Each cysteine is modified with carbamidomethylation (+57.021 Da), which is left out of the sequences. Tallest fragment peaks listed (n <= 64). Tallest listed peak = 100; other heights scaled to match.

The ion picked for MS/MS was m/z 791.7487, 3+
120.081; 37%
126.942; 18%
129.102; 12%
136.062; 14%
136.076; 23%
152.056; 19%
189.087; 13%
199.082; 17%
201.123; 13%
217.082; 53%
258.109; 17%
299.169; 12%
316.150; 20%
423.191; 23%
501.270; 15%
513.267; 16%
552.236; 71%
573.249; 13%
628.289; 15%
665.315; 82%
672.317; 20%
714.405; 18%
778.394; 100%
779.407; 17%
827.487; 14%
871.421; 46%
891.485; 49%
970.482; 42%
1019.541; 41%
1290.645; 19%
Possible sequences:
1. SEVEQVQAVIDGVQLLIEM[Oxidation]EK - 99%
Modifications: oxidation on M19
Chemical formula: C102H173N25O37S
Theoretical neutral mass: 2372.2145 Da
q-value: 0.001
Neutral mass: 2372.224 Da
Peak identities:
120.081; 37% [?]
126.942; 18% [?]
129.102; 12% [y1-H2O]
136.062; 14% [?]
136.076; 23% [?]
152.056; 19% [?]
189.087; 13% [a2]
199.082; 17% [?]
201.123; 13% [?]
217.082; 53% [b2]
258.109; 17% [int. EQ]
299.169; 12% [int. VQA]
316.150; 20% [b3]
423.191; 23% [y3]
501.270; 15% [y8-H2O 2+]
513.267; 16% [?]
552.236; 71% [y4]
573.249; 13% [b5]
628.289; 15% [?]
665.315; 82% [y5]
672.317; 20% [b6]
714.405; 18% [y6-CH4SO]
778.394; 100% [y6]
779.407; 17% [?]
827.487; 14% [y7-CH4SO]
871.421; 46% [b8]
891.485; 49% [y7]
970.482; 42% [b9]
1019.541; 41% [y8]
1290.645; 19% [y11]

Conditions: The proteins were cleaved with trypsin. The peptide ions were fragmented by HCD.